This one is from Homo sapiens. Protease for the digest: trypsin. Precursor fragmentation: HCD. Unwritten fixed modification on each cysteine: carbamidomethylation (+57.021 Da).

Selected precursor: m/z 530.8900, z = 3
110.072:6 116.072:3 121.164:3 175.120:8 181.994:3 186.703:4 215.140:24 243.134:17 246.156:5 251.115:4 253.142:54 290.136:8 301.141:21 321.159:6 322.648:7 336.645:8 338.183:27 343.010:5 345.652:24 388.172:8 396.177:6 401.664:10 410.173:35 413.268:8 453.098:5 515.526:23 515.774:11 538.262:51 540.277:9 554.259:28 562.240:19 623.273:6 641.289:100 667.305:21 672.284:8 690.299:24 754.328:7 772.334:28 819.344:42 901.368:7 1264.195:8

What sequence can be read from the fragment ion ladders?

For precursor m/z 530.8900 and charge 3+: neutral mass 1589.648 Da.

Series: y; read from: C-terminus; start: water plus a proton (19.018):
y1 175.120: +156.102 = R
y2 338.183: +163.063 = Y
y4 554.259: +216.076 = possibly D + T, or E + S (order not shown)
y5 641.289: +87.030 = S
y6 772.334: +131.045 = M
y7 901.368: +129.034 = E
Going from the last y ion to the whole peptide (MH+): 689.29 = an unread stretch

b series, N-terminal end first, starting from the mass of a proton (1.007):
b2 251.115: +250.108 = possibly S + Y (order not shown)
b3 388.172: +137.057 = H
b5 562.240: +174.068 = perhaps S + S
b6 690.299: +128.059 = Q
b7 819.344: +129.045 = E

Combined: <250.108>H<174.068>QEMS<216.076>YR. These steps give only the mass of each gap.

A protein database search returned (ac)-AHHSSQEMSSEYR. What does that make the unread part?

250.108 = (ac)-AH (calculated 250.107)
174.068 = SS (calculated 174.064)
216.076 = SE (calculated 216.075)
Its calculated mass is 1589.653 Da, and the precursor gives 1589.648.

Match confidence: high, 90%
Labelled peaks:
y5: 641.289
b7: 819.344
b7 2+: 410.173
y4: 554.259
y6: 772.334
y2: 338.183
b6 2+: 345.652
b6: 690.299
b5: 562.240
b7-NH3 2+: 401.664
b6-H2O 2+: 336.645
b3: 388.172
b6-H2O: 672.284
y1: 175.120
y6-H2O: 754.328
y7: 901.368
y5-H2O: 623.273
immonium H: 110.072
y2-NH3: 321.159
b2: 251.115